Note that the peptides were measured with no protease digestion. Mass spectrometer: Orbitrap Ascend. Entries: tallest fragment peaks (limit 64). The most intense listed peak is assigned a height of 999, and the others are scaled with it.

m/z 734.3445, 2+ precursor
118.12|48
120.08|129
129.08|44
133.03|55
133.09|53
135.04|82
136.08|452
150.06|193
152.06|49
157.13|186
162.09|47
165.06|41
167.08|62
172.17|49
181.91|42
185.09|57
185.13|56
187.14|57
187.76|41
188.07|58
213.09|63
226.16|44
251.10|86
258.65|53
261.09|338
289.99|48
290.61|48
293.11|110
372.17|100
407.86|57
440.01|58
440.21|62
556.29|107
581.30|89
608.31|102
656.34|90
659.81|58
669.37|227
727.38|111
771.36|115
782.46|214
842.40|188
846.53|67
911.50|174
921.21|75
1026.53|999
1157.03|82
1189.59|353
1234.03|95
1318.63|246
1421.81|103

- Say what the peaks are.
  y1 +M: 150.06
b2 +AI: 185.13
b5 +AYH: 556.29
b6 +L: 669.37
b7 +L: 782.46
b8 +E: 911.50
b9 +D: 1026.53
b10 +Y: 1189.59
b11 +E: 1318.63
y2-18: 261.09
a2: 157.13
YE internal: 293.11
AYH internal: 372.17
Imm-Y: 136.08

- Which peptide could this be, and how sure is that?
  AIAYHLLEDYEM
Assignment confidence: 0.99
Lower-ranked matches: none

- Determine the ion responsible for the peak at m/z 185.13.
  m/z 185.13 is identified as b2, representing the first 2 residues (AI), charge 1+.

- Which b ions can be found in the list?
  b2, b5, b6, b7, b8, b9, b10 and b11.

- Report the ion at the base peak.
  You are looking at b9 at m/z 1026.53, which corresponds to the first 9 residues (AIAYHLLED), charge 1+.

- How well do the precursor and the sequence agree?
  The error is -0.5 ppm relative to the theoretical m/z of 734.3449.